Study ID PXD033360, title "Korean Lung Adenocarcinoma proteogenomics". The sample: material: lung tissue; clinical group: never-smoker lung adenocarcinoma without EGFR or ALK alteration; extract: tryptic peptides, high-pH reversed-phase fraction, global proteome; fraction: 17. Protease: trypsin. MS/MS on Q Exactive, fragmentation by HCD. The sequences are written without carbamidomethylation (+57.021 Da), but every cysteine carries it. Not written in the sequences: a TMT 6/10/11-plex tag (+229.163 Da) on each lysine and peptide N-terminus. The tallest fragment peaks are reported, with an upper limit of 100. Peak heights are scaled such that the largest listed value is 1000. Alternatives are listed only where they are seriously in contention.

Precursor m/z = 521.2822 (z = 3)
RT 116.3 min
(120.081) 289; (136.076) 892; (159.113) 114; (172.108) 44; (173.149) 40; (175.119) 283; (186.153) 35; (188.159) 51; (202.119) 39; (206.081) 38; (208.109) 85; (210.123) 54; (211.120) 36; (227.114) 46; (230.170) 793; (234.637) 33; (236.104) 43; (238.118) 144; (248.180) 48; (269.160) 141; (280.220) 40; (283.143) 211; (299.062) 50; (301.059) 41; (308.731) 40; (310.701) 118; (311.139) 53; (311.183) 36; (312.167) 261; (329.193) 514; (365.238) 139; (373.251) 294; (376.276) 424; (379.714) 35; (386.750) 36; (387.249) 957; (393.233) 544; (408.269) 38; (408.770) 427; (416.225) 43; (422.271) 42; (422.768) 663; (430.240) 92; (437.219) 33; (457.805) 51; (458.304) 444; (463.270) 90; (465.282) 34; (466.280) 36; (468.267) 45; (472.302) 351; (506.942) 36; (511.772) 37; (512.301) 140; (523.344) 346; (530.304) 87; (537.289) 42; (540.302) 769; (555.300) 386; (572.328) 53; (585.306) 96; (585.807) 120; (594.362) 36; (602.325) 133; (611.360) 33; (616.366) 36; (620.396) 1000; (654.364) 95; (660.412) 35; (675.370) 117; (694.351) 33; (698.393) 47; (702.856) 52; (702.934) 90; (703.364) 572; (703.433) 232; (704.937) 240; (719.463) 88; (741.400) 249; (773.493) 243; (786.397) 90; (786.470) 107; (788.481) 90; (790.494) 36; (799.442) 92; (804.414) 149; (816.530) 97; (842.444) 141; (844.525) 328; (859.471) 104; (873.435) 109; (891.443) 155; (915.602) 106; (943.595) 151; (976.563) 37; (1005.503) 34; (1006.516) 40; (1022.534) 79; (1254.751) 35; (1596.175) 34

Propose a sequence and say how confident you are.
YFYTSVSRPGR
ID confidence: 0.99

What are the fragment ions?
120.081 immonium F; 136.076 immonium Y; 175.119 y1; 230.170 intact tag; 234.637 y4-NH3 2+; 311.183 y3-H2O; 312.167 y3-NH3; 329.193 y3; 365.238 a1; 379.714 y7 2+; 393.233 b1; 430.240 y8 2+; 468.267 y4-NH3; 511.772 y9 2+; 512.301 a2; 540.302 b2; 555.300 y5-NH3; 572.328 y5; 585.306 y10 2+; 585.807 y10 2+ isotope; 654.364 y6-NH3; 675.370 a3; 703.364 b3; 741.400 y7-NH3; 786.397 b4-H2O; 804.414 b4; 842.444 y8-NH3; 859.471 y8; 873.435 b5-H2O; 891.443 b5; 1005.503 y9-NH3; 1022.534 y9
Probable second peptide in the scan: KGEAVPFK (3+, m/z 521.67): 376.276 y1; 523.344 y2; 620.396 y3; 719.463 y4; 773.493 b3; 844.525 b4; 943.595 b5; 976.563 y7